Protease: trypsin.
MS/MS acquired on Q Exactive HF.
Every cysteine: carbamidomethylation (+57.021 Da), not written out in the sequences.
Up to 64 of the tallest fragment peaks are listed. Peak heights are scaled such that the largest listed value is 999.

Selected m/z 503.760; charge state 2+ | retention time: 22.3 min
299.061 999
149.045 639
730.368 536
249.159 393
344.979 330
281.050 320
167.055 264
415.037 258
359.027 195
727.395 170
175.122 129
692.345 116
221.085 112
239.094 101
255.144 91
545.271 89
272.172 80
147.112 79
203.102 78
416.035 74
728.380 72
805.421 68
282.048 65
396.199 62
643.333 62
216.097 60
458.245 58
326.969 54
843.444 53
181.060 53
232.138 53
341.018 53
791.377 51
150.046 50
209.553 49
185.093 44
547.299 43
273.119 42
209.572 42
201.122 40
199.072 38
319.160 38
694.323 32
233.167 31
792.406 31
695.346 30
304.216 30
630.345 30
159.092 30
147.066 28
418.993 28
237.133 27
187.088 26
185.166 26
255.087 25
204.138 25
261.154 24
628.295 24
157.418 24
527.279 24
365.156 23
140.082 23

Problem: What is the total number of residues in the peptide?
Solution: Residue count: 8.

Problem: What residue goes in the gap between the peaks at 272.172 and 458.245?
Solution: The match is tryptophan (W): gap 186.073, residue mass 186.079.

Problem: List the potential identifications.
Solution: YISGQWPR
Probability correct: 0.99

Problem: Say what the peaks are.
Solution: [(175.12, "y1"), (272.17, "y2"), (458.25, "y3"), (643.33, "y5"), (730.37, "y6"), (843.44, "y7"), (255.14, "y2-NH3"), (249.16, "a2"), (273.12, "int SGQ"), (159.09, "W immonium")]